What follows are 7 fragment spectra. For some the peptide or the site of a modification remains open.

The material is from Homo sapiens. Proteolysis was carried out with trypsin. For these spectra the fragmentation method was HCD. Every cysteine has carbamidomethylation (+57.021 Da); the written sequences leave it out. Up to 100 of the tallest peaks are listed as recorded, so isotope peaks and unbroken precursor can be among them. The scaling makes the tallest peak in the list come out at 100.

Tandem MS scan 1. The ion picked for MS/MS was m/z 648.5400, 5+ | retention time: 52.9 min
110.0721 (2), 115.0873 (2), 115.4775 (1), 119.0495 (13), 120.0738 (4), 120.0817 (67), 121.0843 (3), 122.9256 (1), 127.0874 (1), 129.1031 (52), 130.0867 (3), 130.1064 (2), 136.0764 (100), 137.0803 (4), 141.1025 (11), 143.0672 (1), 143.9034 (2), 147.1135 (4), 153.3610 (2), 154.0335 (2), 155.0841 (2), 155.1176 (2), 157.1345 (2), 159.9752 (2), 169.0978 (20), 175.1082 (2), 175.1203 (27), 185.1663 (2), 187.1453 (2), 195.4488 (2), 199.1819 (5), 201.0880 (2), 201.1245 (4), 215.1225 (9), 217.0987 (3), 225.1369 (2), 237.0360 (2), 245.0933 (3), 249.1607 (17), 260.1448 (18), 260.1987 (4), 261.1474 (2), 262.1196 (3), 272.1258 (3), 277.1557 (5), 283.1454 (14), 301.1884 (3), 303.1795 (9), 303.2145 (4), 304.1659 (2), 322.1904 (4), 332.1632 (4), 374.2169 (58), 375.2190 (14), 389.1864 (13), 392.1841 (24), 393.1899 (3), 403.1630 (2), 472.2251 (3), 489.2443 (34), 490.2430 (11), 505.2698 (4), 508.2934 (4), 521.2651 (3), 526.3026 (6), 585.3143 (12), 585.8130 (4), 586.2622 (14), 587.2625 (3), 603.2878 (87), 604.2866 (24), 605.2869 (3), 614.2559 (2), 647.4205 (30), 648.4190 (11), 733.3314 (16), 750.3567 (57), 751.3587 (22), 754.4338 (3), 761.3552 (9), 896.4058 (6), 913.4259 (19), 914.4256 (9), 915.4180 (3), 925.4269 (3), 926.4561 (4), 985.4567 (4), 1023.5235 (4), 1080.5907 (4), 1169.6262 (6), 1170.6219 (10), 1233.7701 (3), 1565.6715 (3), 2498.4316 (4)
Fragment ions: y1 175.1203; y2 303.1795; y3 374.2169; y4 489.2443; y5 603.2878; y6 750.3567; y7 913.4259; b2 260.1448; b3 389.1864; b7 761.3552; y5-NH3 586.2622; y6-NH3 733.3314; b4-H2O 472.2251; int PA-CO 141.1025; int PA 169.0978; int AE 201.0880; int VT 201.1245; int YL-CO 249.1607; int FN 262.1196; int AEA 272.1258; int YL 277.1557; int PAY 332.1632; immonium H 110.0721; immonium F 120.0817; immonium Y 136.0764; immonium F M+1 121.0843; immonium Y M+1 137.0803; b2 M+1 261.1474; y3 M+1 375.2190; y4 M+1 490.2430; y5-NH3 M+1 587.2625; y5 M+1 604.2866; y5 M+2 605.2869; y6 M+1 751.3587; y7 M+1 914.4256
Putative IDs:
* MKETAEAYLGKKVTHAVVTVPAYFNDAQR with an M+1 precursor (90%)
Chemical formula: C145H229N39O43S | Bonds covered: 10 of 28

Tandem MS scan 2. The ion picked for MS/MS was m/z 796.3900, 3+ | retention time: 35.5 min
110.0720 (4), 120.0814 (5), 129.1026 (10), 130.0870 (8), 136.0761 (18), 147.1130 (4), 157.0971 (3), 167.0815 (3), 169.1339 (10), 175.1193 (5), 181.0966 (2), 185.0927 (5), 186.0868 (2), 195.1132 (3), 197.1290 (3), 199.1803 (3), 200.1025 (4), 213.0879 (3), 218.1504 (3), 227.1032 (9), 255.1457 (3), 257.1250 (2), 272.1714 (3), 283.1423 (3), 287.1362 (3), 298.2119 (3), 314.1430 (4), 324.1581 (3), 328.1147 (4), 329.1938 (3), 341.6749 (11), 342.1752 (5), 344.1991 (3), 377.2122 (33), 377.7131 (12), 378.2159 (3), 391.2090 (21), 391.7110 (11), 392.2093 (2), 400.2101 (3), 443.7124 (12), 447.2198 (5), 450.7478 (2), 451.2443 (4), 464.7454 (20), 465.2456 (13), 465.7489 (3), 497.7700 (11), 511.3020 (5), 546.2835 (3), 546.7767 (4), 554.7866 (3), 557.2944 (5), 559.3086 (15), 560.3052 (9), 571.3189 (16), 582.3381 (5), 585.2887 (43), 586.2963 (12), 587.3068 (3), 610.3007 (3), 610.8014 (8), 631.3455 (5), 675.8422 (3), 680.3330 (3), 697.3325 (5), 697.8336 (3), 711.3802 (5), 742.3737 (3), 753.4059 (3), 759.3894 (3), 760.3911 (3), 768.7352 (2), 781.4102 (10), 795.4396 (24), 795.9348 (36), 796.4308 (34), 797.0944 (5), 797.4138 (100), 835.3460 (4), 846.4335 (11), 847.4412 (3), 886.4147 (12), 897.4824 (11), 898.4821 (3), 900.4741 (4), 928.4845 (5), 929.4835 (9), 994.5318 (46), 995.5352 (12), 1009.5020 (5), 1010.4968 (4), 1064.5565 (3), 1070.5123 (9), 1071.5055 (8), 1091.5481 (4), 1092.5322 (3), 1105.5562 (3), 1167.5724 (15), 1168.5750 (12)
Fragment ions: y1 147.1130; y2 218.1504; y4 447.2198; y6 631.3455; y7 759.3894; y8 846.4335; y9 1009.5020; y11 1167.5724; b5 585.2887; b6++ 341.6749; b7 781.4102; b7++ 391.2090; b8 928.4845; b8++ 464.7454; b9 1091.5481; b9++ 546.2835; b10++ 610.3007; y1-H2O 129.1026; y1-NH3 130.0870; y7-NH3 742.3737; y10-H2O 1092.5322; y10-H2O++ 546.7767; b12-H2O++ 680.3330; a5 557.2944; int QGT 287.1362; int PVF 344.1991; immonium H 110.0720; immonium F 120.0814; immonium Y 136.0761; b6++ M+1 342.1752; b7++ M+1 391.7110; b7++ M+2 392.2093; b8++ M+1 465.2456; b8++ M+2 465.7489; b5 M+1 586.2963; b10++ M+1 610.8014; y7 M+1 760.3911; y8 M+1 847.4412; b8 M+1 929.4835; y9 M+1 1010.4968; y11 M+1 1168.5750
Putative IDs:
* YGRAHPVFYQGTYSQALNDAK with an M+1 precursor (80%)
* YGRAHPVFYQ(deam)GTYSQALNDAK (5%)
The extra dalton could be deamidation or an isotope peak.

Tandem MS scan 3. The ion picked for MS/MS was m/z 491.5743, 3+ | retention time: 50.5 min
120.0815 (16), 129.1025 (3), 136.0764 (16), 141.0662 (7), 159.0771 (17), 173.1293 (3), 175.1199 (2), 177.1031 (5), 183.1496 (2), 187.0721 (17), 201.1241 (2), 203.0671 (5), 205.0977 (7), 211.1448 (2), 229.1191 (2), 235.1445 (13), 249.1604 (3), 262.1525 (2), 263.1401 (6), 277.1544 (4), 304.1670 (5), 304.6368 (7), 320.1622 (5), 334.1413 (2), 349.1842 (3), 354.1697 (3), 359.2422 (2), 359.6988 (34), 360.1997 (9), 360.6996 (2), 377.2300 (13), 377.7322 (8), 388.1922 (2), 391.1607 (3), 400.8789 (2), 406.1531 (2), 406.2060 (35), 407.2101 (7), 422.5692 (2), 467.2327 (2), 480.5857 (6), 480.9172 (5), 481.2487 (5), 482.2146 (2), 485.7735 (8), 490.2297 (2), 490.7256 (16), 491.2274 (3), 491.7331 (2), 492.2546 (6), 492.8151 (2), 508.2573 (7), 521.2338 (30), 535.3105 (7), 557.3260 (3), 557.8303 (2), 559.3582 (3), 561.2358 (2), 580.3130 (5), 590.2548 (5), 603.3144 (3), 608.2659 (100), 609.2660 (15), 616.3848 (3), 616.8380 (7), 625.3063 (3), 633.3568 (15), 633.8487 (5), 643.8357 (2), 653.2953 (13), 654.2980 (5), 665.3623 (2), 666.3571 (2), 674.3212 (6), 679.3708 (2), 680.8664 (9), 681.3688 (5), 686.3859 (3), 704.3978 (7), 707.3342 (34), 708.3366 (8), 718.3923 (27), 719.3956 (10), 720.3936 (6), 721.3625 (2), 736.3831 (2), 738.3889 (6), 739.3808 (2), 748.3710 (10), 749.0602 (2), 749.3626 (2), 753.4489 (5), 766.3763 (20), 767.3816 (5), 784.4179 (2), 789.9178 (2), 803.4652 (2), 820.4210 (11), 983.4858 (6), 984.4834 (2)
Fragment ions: y1 175.1199; y2 262.1525; y3 349.1842; y4 406.2060; y5 521.2338; y6 608.2659; y6++ 304.6368; y7 707.3342; y7++ 354.1697; y8 820.4210; y9 983.4858; b2 187.0721; b3 334.1413; b4 391.1607; b6 653.2953; b7 766.3763; y4-H2O 388.1922; y6-H2O 590.2548; b7-H2O 748.3710; a2 159.0771; a7 738.3889; int FG-CO 177.1031; int SD 203.0671; int FG 205.0977; int VY-CO 235.1445; int YL-CO 249.1604; int VY 263.1401; int YL 277.1544; int FGV 304.1670; int GVY 320.1622; int FGVY 467.2327; immonium F 120.0815; immonium Y 136.0764; y4 M+1 407.2101; y6 M+1 609.2660; b6 M+1 654.2980; y7 M+1 708.3366; b7 M+1 767.3816; y9 M+1 984.4834
Putative IDs:
* GEFGVYLVSDGSSR (99%)
Chemical formula: C64H97N17O23 | Bonds covered: 12 of 13

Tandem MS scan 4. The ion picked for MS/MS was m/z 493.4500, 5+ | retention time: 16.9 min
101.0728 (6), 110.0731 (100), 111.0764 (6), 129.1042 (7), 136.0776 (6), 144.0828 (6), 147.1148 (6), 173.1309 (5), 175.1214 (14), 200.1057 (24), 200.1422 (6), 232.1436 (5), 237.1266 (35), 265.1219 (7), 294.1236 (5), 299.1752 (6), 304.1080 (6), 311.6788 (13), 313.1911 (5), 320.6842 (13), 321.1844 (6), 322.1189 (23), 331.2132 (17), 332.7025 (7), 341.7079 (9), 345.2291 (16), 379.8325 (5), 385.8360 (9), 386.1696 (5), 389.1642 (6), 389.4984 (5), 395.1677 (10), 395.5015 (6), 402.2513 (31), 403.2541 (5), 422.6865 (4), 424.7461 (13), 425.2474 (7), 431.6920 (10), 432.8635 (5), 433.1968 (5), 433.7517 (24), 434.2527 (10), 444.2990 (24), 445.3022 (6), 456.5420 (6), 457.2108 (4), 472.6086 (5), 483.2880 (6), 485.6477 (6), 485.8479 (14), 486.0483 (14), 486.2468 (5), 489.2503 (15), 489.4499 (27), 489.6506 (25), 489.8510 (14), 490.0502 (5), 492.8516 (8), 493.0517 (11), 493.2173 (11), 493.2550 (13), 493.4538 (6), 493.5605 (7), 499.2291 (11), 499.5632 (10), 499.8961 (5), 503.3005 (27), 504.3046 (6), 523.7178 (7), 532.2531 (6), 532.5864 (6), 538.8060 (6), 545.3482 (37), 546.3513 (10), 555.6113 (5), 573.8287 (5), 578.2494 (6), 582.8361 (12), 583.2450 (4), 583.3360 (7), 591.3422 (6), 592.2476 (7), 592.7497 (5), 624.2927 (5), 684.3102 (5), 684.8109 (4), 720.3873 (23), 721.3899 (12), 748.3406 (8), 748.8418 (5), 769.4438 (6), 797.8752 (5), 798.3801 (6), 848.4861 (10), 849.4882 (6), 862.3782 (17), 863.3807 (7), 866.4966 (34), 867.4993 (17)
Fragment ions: y1 175.1214; y3 345.2291; y4 444.2990; y5 545.3482; y6++ 341.7079; y7 769.4438; y8 866.4966; y8++ 433.7517; y9++ 483.2880; y11++ 582.8361; y6-H2O++ 332.7025; y8-H2O 848.4861; y8-H2O++ 424.7461; y10-NH3++ 538.8060; y11-H2O++ 573.8287; precursor-H2O^5 489.8510; precursor-NH3^5 490.0502; precursor^5 493.4538; int AQV 299.1752; int LAQ 313.1911; immonium Q 101.0728; immonium H 110.0731; immonium Y 136.0776; immonium H M+1 111.0764; y8-H2O++ M+1 425.2474; y8++ M+1 434.2527; y4 M+1 445.3022; y5 M+1 546.3513; y11++ M+1 583.3360; y8-H2O M+1 849.4882; y8 M+1 867.4993
Putative IDs:
* (ac)-PVDEYKDCHLAQVPSHTVVAR (99%)
Chemical formula: C107H167N31O34S | Bonds covered: 9 of 20

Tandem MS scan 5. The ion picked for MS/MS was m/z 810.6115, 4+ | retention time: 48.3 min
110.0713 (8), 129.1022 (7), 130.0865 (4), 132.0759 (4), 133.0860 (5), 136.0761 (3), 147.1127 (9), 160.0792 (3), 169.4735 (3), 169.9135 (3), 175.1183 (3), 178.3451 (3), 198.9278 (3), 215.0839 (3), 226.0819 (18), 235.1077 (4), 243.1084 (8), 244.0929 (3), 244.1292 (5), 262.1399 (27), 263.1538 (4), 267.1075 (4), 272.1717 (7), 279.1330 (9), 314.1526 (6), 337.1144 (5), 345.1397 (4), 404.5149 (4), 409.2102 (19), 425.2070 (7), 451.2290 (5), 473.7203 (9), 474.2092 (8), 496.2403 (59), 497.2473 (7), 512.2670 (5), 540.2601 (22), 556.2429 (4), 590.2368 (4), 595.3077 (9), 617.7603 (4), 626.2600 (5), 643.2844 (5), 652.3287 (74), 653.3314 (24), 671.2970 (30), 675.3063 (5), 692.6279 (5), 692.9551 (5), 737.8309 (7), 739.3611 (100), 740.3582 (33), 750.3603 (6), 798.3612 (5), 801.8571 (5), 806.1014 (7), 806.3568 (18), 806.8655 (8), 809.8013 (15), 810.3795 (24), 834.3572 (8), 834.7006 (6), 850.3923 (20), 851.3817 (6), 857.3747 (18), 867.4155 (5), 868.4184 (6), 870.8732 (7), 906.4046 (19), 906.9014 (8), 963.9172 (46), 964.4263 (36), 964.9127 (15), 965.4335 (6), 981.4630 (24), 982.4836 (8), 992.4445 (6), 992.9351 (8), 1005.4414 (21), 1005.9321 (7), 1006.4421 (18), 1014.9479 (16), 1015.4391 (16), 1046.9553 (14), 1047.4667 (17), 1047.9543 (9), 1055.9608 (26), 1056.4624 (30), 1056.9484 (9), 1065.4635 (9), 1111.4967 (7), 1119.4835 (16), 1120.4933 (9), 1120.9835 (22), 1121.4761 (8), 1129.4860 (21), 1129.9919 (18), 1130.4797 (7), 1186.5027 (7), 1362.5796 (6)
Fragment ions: y1 147.1127; y2 262.1399; y3 409.2102; y4 496.2403; y5 595.3077; y6 652.3287; y7 739.3611; y8 867.4155; y9 981.4630; b5 540.2601; b6 671.2970; b7 857.3747; b9 1119.4835; b12++ 737.8309; b13++ 806.3568; b14++ 870.8732; b15++ 906.4046; b16++ 963.9172; b19++ 1129.4860; b20++ 1186.5027; y1-H2O 129.1022; y1-NH3 130.0865; y2-H2O 244.1292; y8-NH3 850.3923; y8-H2O++ 425.2070; b2-H2O 215.0839; b3-H2O 314.1526; b17-H2O++ 1005.4414; b18-H2O++ 1055.9608; b19-NH3++ 1120.9835; a5 512.2670; precursor-NH3++++ 806.1014; int EN-H2O 226.0819; int SF 235.1077; int NQ 243.1084; int EN 244.0929; int HE 267.1075; int TEN 345.1397; int IHEA 451.2290; immonium H 110.0713; y4 M+1 497.2473; y6 M+1 653.3314; y7 M+1 740.3582; b13++ M+1 806.8655; y8 M+1 868.4184; b15++ M+1 906.9014; b16++ M+1 964.4263; b18-H2O++ M+1 1056.4624; b9 M+1 1120.4933; b19-NH3++ M+1 1121.4761; b19++ M+1 1129.9919
Putative IDs:
* MTVAHMWFDNQIHEADTTENQSGVSFDK with an M+1 precursor (90%)
Chemical formula: C139H204N38O48S2 | Bonds covered: 18 of 27

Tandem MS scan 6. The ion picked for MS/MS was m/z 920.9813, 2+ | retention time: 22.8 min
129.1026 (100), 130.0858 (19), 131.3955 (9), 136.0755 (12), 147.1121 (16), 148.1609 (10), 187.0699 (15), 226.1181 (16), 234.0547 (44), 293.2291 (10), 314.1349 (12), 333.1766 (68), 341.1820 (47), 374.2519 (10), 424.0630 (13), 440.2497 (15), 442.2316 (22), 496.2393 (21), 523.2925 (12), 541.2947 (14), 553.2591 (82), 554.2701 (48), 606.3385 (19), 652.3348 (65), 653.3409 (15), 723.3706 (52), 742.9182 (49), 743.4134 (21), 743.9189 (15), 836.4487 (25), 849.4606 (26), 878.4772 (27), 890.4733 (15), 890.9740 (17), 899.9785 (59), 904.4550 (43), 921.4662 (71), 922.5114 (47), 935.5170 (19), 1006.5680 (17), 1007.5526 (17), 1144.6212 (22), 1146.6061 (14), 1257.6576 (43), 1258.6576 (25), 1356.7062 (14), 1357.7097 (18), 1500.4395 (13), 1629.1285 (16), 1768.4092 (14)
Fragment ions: y1 147.1121; y3 333.1766; y4 496.2393; y5 553.2591; y6 652.3348; y7 723.3706; y8 836.4487; y9 935.5170; y10 1006.5680; y12 1257.6576; y13 1356.7062; y14++ 742.9182; y1-H2O 129.1026; y1-NH3 130.0858; int GE 187.0699; int PDK 341.1820; int PDKV 440.2497; immonium Y 136.0755; y6 M+1 653.3409; y14++ M+1 743.4134; y14++ M+2 743.9189; y12 M+1 1258.6576; y13 M+1 1357.7097
Putative IDs:
* (carb)-TPDKVNHAVLAVGYGEK (99%)
Chemical formula: C81H129N23O26 | Bonds covered: 12 of 16

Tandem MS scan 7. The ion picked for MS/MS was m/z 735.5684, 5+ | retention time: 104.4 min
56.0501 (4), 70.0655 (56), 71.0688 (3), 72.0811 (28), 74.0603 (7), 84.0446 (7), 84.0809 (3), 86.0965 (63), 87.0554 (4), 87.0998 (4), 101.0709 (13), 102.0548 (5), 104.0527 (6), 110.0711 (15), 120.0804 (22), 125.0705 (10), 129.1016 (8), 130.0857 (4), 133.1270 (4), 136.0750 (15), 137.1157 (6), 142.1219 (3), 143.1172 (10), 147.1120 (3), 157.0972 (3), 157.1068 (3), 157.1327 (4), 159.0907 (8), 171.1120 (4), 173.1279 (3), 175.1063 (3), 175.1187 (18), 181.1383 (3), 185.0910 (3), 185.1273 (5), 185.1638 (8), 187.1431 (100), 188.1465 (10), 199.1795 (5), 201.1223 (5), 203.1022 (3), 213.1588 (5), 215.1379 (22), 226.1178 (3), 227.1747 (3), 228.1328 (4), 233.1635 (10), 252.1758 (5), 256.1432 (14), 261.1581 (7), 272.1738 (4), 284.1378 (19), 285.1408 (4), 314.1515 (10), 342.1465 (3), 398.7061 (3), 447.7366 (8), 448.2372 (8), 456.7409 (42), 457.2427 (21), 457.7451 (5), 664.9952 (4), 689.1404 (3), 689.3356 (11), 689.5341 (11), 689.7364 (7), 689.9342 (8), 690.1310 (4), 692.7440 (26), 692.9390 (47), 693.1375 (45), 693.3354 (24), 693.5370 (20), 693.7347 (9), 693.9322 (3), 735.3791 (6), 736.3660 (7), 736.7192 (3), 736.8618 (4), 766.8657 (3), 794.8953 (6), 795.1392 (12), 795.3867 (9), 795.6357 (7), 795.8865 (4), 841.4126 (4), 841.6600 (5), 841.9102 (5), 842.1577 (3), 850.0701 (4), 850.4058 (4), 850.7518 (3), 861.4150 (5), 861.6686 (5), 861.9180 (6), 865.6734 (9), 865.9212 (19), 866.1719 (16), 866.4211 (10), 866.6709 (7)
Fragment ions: y1 175.1187; y6++ 456.7409; y15+++ 664.9952; b2 215.1379; b14++ 841.4126; y1-H2O 157.1068; y6-H2O++ 447.7366; y6-NH3++ 448.2372; a1 74.0603; a2 187.1431; int PW-CO 256.1432; int PW 284.1378; immonium P 70.0655; immonium V 72.0811; immonium E-H2O 84.0446; immonium K-NH3 84.0809; immonium L/I 86.0965; immonium N 87.0554; immonium Q 101.0709; immonium E 102.0548; immonium M 104.0527; immonium H 110.0711; immonium F 120.0804; immonium Y 136.0750; immonium W 159.0907; immonium P M+1 71.0688; immonium L/I M+1 87.0998; a2 M+1 188.1465; int PW M+1 285.1408; y6++ M+1 457.2427; y6++ M+2 457.7451; b14++ M+1 841.9102
Putative IDs:
* TIPWLENRVPENTMHAMQQKLEDFRDYRR (60%)